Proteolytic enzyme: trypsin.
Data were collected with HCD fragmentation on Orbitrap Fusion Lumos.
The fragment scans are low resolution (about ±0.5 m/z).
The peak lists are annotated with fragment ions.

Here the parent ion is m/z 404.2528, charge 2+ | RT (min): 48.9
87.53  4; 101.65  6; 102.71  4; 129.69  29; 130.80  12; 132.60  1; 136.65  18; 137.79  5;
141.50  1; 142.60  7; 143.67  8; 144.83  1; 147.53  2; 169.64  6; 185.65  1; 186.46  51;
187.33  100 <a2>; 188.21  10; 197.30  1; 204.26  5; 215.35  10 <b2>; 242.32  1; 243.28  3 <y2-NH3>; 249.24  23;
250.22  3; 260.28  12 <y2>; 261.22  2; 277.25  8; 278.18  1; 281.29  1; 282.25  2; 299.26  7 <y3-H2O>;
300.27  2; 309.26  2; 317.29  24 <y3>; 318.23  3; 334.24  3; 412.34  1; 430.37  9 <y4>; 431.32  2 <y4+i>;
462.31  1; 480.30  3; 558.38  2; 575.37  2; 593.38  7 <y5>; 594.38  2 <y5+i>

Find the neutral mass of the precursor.
The m/z less the proton mass (1.00728), all multiplied by 2, is 806.491 Da.

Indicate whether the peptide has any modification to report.
No, there is none to report.

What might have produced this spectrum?
TIYLGKL (prob. 99%)

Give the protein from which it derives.
Reiske iron-sulfur protein, mitochondrial (Tb09.211.4700, Q38D40), residues 291 to 297.